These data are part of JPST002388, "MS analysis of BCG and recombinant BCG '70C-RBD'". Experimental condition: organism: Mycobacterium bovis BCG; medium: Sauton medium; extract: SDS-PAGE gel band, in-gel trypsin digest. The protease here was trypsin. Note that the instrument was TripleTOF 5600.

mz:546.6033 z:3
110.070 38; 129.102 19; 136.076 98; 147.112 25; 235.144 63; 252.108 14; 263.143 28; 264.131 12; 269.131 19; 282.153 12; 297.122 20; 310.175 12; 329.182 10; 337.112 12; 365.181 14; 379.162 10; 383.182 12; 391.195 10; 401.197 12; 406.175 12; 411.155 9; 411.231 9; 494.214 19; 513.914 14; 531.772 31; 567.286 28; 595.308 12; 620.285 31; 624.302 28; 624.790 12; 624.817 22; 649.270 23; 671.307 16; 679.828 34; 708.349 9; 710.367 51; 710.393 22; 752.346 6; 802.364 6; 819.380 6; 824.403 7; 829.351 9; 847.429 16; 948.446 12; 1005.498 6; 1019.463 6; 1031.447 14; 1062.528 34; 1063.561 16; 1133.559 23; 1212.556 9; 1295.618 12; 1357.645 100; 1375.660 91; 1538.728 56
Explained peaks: 1357.65: y(13)-H2O, 136.08: immonium Y, 1375.66: y(13), 235.14: a(2), 1538.73: y(14), 710.37: y(6), 110.07: immonium H, 1062.53: y(10), 679.83: y(13)-NH3++, 531.77: y(10)++, 263.14: b(2), 567.29: y(11)++, 624.30: y(12)++, 147.11: y(1), 1133.56: y(11), 129.10: y(1)-H2O, 847.43: y(7), 406.18: int YQN, 595.31: y(5)-H2O, 310.18: y(2), 391.20: b(3), 411.23: y(3), 1005.50: y(9)
Best candidate: VYQNAGGTHPTTTYK
ID confidence: 99%
Mods: none; Molecular formula: C72H108N20O24; Monoisotopic mass: 1636.7845 Da; Share of listed intensity explained: 66%; Backbone bonds with an ion: 11 of 14; Precursor neutral mass: 1636.788 Da; Residues the ladder does not order: G7-T8, P10-T12